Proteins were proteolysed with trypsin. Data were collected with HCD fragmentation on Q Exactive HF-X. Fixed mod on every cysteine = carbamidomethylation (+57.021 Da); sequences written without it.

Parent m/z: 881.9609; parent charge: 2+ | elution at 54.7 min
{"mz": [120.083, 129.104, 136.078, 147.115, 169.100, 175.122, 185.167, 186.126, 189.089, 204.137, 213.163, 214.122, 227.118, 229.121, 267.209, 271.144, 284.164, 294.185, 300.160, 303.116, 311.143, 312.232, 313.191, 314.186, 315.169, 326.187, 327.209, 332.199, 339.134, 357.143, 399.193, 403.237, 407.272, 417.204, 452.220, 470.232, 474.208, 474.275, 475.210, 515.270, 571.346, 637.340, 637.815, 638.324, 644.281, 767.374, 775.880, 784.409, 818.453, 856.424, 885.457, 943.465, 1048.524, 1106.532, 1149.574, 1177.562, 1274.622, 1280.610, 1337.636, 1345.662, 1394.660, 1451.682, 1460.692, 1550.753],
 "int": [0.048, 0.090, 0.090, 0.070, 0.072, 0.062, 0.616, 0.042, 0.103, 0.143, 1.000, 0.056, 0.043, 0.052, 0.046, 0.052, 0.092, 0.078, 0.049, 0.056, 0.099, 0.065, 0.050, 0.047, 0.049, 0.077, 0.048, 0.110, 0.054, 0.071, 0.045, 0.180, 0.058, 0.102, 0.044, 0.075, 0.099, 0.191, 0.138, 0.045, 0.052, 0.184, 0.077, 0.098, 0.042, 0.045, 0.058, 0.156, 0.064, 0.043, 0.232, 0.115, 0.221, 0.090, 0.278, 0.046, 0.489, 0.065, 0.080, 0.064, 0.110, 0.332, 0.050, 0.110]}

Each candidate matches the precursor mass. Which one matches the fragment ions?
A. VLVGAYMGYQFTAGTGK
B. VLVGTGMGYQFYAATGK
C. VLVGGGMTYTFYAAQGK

C; VLVGGGMTYTFYAAQGK.

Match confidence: 99%
Fragment ions:
213.163 b2+
185.167 a2+
1451.682 y14+
1149.574 y10+
885.457 y8+
1048.524 y9+
474.275 y5+
637.340 y6+
403.237 y4+
784.409 y7+
204.137 y2+
1394.660 y13+
1550.753 y15+
332.199 y3+
311.143 internal-FY
136.078 immonium Y
129.104 y1-H2O+
1337.636 y12+
147.115 y1+
312.232 b3+
1280.610 y11+
775.880 y15++
214.122 internal-VGG
303.116 internal-GGGM
271.144 internal-AAQ
315.169 y3-NH3+
327.209 internal-LVGG
120.083 immonium F
314.186 y3-H2O+
186.126 y2-H2O+